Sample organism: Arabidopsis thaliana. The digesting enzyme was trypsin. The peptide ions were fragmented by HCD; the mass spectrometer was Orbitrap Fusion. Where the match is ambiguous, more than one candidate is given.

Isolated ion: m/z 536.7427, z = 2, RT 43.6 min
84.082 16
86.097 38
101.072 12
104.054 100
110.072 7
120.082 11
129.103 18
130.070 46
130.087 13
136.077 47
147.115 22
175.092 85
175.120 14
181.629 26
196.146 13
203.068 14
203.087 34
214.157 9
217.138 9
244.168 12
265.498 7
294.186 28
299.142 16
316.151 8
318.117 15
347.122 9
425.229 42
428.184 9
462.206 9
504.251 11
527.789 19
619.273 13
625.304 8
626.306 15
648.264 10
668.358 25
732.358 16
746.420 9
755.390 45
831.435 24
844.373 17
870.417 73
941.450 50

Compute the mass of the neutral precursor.
(m/z − 1.00728) × 2 = 1071.471 Da.

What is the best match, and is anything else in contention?
MADSGSVMFK (almost certain)

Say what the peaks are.
147.115  y1
294.186  y2
425.229  y3
668.358  y6
755.390  y7
870.417  y8
941.450  y9
203.087  b2
318.117  b3
129.103  y1-H2O
130.087  y1-NH3
175.092  a2
203.068  internal DS
84.082  immonium K-NH3
104.054  immonium M
120.082  immonium F

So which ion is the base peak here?
m/z 104.054 is labelled immonium M, which refers to the immonium ion of methionine.